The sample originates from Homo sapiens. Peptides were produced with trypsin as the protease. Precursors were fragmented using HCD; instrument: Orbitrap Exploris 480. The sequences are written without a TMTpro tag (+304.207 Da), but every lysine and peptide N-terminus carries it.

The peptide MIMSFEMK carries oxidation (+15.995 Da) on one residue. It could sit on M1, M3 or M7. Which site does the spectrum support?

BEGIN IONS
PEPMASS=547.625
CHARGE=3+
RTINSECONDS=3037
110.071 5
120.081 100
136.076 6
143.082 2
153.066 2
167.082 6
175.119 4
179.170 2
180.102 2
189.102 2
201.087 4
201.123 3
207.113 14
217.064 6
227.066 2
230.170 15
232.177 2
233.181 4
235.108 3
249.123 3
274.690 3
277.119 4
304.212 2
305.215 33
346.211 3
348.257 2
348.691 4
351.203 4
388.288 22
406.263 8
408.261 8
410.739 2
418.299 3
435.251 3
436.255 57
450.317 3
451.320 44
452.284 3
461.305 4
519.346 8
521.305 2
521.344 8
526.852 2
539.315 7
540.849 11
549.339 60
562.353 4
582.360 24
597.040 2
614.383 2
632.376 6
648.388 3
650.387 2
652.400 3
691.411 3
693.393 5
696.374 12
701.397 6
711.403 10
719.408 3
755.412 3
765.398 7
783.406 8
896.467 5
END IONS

Position of the modification: M3. Written out: MIM[Oxidation]SFEMK. Fits M3, not M1: b(1) at 436.255 and b(2) at 549.339. ion(s): y(2) at 582.360, b(3) at 696.374 and y(3) at 711.403 | fits: M3 | does not fit: M7.

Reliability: high, 99%
Peak labels:
120.081 Imm-F
207.113 int. SF-CO
235.108 int. SF
249.123 int. FE-CO
277.119 int. FE
305.215 whole tag
408.261 a(1)
436.255 b(1)
451.320 y(1)
521.344 a(2)
549.339 b(2)
582.360 y(2)
632.376 b(3)-CH4SO
693.393 y(3)-H2O
696.374 b(3)
711.403 y(3)
719.408 b(4)-CH4SO
755.412 a(4)
765.398 b(4)-H2O
783.406 b(4)